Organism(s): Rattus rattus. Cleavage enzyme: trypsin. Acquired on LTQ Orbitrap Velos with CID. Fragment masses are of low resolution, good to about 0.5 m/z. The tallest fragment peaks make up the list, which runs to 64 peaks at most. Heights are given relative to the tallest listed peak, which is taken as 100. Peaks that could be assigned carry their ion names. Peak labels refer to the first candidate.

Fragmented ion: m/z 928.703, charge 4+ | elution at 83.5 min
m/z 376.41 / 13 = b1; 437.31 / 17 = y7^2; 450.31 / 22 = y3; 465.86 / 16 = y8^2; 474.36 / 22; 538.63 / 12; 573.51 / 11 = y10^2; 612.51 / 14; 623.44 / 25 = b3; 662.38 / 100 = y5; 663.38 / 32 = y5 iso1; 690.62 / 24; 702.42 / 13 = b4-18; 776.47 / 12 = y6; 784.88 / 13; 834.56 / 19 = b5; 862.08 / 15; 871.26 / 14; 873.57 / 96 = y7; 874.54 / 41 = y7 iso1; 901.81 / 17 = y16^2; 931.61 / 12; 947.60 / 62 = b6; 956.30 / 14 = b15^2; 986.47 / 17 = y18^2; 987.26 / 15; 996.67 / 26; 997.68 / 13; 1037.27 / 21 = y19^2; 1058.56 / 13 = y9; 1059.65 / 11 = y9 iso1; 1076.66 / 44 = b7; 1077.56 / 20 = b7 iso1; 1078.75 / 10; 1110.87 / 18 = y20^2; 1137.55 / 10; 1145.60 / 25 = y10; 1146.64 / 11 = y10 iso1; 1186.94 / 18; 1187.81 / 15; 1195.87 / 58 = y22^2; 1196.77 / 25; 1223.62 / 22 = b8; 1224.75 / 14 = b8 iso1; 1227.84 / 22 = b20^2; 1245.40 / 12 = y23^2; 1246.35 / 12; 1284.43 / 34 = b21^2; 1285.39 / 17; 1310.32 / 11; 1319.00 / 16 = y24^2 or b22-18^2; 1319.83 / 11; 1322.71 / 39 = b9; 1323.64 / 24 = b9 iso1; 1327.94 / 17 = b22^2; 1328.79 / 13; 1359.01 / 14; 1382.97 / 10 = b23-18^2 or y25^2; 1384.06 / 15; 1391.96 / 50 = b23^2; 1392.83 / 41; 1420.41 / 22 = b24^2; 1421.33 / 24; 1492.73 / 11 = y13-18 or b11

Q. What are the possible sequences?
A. (+304.21)-ASC(+57.02)PNLEFVGLM(+15.99)TIGSFGHDLSQGPNPDFQR (confidence 0.99)

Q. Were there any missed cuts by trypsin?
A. None.